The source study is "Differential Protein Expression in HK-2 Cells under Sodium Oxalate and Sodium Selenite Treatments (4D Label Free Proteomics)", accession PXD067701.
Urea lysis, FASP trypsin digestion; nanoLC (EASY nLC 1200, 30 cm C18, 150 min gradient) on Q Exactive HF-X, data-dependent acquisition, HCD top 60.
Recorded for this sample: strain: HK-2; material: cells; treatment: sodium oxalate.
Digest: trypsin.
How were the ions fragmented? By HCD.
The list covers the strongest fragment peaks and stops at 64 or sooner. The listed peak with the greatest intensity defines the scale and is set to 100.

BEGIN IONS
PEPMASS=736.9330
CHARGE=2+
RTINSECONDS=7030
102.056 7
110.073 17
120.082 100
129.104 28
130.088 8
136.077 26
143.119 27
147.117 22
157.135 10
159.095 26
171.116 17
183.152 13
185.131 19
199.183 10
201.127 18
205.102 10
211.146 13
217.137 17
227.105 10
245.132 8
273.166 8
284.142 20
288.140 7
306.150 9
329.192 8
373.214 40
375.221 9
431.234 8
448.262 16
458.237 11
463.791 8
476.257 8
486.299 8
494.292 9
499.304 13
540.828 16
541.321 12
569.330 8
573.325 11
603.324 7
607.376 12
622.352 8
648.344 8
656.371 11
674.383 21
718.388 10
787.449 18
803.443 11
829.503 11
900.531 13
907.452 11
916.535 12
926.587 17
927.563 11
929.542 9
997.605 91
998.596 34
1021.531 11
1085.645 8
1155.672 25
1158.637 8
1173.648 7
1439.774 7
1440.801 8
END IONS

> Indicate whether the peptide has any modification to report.
No, none to report.

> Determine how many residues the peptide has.
Residues: 14.

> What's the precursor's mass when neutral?
In daltons, 1471.851, from (m/z − 1.00728) × 2.

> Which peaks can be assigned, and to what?
102.056 imm E | 120.082 imm F | 129.104 y1-H2O | 130.088 y1-NH3 | 143.119 a2 | 147.117 y1 | 171.116 b2 | 183.152 int(PL-CO) | 201.127 int(SL) | 211.146 int(PL) | 227.105 int(PE) | 288.140 int(FGT-H2O) | 306.150 int(FGT) | 373.214 y3 | 448.262 a5 | 458.237 b5-H2O | 476.257 b5 | 486.299 y4 | 499.304 y9²⁺ | 540.828 y10-H2O²⁺ | 541.321 y10-NH3²⁺ | 569.330 y11-H2O²⁺ | 573.325 y5 | 656.371 y6-H2O | 674.383 y6 | 787.449 y7 | 900.531 b9 | 997.605 y9 | 1155.672 y11

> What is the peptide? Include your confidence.
* GLFGTPLLTSLPEK (almost certain)

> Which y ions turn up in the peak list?
y1, y3, y4, y5, y6, y7, y9 and y11.

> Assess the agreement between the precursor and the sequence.
m/z (calc) = 736.9216; error = +15.5 ppm.